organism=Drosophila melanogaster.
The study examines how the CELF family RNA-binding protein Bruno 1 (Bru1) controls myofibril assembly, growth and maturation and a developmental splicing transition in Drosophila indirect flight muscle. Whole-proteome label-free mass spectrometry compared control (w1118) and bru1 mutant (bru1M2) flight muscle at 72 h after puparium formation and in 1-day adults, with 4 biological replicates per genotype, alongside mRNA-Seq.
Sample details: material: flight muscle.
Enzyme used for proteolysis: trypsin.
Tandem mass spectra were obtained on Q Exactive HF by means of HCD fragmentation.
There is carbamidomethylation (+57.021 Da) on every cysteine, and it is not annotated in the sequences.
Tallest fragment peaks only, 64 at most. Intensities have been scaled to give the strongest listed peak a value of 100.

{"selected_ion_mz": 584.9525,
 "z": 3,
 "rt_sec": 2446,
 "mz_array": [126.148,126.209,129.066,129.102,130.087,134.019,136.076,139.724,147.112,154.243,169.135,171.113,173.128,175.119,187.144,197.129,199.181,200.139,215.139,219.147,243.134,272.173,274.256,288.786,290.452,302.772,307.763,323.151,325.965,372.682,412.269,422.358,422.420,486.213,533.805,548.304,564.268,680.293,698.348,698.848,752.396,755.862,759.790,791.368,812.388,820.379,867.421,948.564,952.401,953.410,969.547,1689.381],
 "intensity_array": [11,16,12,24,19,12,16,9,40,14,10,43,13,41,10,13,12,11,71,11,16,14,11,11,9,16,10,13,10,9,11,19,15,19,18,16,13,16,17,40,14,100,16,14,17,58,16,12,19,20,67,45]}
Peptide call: LEDTERGEAGFGSTGVK (good)
Modified residues: none; Elemental formula: C73H117N21O29; Error: +1.7 ppm; Cleavages seen: 7 of 16; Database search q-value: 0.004; Organism: Drosophila melanogaster; Order not shown by the fragments: T4-R6, G7-A9, G10-F11, G12-V16
Peak annotations:
y1-H2O	129.102
y1-NH3	130.087
y1	147.112
a2	215.139
b2	243.134
b6++	372.682
y6	548.304
y14++	698.348
y8	752.396
y15++	755.862
y16++	820.379